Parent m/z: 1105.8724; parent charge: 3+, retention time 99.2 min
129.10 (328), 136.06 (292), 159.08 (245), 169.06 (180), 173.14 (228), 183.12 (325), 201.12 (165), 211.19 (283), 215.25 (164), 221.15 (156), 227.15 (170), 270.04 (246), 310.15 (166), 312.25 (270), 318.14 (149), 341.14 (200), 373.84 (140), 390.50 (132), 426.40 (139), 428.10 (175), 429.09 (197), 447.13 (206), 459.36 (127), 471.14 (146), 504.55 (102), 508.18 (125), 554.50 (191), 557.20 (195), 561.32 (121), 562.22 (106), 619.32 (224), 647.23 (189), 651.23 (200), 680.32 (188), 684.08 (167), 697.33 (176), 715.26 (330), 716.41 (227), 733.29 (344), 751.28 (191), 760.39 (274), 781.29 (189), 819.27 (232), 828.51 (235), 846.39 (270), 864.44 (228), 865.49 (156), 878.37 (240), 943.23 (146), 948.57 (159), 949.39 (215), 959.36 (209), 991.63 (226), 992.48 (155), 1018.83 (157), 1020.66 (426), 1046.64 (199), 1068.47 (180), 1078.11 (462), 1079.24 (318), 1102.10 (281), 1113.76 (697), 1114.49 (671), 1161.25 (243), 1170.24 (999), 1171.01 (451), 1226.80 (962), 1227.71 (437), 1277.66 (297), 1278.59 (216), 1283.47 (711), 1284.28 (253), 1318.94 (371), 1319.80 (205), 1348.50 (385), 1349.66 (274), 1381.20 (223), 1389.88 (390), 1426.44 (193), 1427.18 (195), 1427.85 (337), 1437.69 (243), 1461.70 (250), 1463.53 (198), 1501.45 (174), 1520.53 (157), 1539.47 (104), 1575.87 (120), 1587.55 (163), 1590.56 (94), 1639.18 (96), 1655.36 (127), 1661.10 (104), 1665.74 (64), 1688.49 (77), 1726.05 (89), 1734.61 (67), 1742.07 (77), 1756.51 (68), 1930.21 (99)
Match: SSSTTDTALLLADGSSAYLLAEEAESIGDKGDK
Confidence: firm, 99%
PTMs: none
Molecular formula: C139H227N35O58
Matched intensity: 39%
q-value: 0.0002
Source protein: Transmembrane and coiled-coil domains protein 2 (Tmcc2, Q80W04)
Location: 215-247
Precursor neutral mass: 3314.595 Da
Stretches of unproven order: S1-T5, D6-T7, G14-Y18, E22-E25, S26-I27, G28-D29, K30-K33
Explained peaks:
129.10  y1-H2O
136.06  imm. Y
310.15  y6^2+
447.13  y4
619.32  y6
680.32  b7
733.29  b8-H2O
751.28  b8
819.27  y8
846.39  b9-H2O
864.44  b9
865.49  b9 isotope
948.57  y9 or y18^2+
1020.66  y20^2+
1078.11  y21^2+
1113.76  y22^2+
1170.24  y23^2+
1226.80  y24^2+
1277.66  y12
1278.59  y12 isotope
1283.47  y25^2+
1318.94  y26^2+
1348.50  y13
1349.66  y13 isotope
1427.18  y28^2+
1461.70  y14
1742.07  b18

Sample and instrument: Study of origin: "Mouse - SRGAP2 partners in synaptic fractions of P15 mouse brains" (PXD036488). In terms of species, the sample is from Mus musculus. The sample: strain: Swiss; material: brain synaptic membrane fraction; time: postnatal day 15; extract: co-immunoprecipitation, on-bead tryptic digest. The peptides result from digestion with trypsin. MS instrument: Orbitrap Fusion | fragmentation: HCD. Fragment m/z values are accurate only to about 0.5.